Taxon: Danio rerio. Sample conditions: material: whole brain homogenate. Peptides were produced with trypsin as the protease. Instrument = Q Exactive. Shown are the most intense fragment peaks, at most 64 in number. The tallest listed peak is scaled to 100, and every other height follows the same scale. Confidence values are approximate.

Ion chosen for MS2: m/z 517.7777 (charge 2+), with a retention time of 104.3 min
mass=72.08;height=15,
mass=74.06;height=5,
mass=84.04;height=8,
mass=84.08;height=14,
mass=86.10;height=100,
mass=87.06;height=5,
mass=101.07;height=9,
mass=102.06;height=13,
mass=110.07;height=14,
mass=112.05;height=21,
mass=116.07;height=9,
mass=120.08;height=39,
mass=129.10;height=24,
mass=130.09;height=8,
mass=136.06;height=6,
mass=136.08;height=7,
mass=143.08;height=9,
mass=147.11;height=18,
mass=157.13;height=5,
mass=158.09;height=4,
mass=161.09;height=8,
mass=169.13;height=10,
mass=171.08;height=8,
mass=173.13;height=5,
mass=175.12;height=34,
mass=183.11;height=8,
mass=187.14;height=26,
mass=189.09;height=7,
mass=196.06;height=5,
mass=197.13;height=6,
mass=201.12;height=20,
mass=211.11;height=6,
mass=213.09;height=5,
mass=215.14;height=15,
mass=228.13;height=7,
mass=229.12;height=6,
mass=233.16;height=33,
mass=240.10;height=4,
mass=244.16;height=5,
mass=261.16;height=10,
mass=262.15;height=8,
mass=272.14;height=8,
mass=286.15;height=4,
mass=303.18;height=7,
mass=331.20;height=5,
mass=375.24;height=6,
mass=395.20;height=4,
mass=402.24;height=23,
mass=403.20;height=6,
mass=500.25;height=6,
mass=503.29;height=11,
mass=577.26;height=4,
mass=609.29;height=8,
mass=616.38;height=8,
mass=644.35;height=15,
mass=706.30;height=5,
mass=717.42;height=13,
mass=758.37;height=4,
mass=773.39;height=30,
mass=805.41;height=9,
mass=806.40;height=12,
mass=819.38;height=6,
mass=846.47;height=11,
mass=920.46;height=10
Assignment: STETLQISR 99%
Modified residues: none
Formula: C42H75N13O17
Backbone bonds with an ion: 7 of 8
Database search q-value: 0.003
Species: Danio rerio
Specificity: one end was not made by the enzyme
Residues the ladder does not order: S1-T2
Peak identities: 74.06 imm. T, 84.04 imm. E-H2O, 86.10 imm. L/I, 101.07 imm. Q, 102.06 imm. E, 158.09 y1-NH3, 161.09 a2, 171.08 b2-H2O, 175.12 y1, 189.09 b2, 262.15 y2, 375.24 y3, 503.29 y4, 616.38 y5, 717.42 y6, 846.47 y7